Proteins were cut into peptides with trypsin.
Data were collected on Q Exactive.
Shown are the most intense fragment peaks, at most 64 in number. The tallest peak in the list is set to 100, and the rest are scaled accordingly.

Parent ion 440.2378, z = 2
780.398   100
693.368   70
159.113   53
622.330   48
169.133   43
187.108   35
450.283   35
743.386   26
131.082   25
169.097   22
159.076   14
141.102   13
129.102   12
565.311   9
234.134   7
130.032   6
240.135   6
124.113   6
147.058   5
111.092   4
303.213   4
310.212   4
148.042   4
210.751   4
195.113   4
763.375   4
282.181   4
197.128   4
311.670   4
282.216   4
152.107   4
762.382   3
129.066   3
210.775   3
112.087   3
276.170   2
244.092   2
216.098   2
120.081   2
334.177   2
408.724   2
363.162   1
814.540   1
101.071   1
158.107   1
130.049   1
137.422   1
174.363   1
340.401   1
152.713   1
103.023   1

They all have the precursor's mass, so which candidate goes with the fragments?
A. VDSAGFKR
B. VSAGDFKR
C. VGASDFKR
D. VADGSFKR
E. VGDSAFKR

Pick B, VSAGDFKR. Ion matches (b and y): 3 for A, 8 for B, 4 for C, 3 for D and 3 for E.

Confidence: confident
Peaks accounted for:
780.398  y7
693.368  y6
159.113  a2
622.330  y5
187.108  b2
450.283  y3
131.082  internal-SA-CO
169.097  b2-H2O
159.076  internal-SA
565.311  y4
240.135  b3-H2O
303.213  y2
763.375  y7-NH3
311.670  y5 2+
762.382  y7-H2O
129.066  internal-AG
112.087  imm(R-NH3)
276.170  internal-FK
244.092  internal-AGD
216.098  internal-SAG
120.081  imm(F)
101.071  internal-AG-CO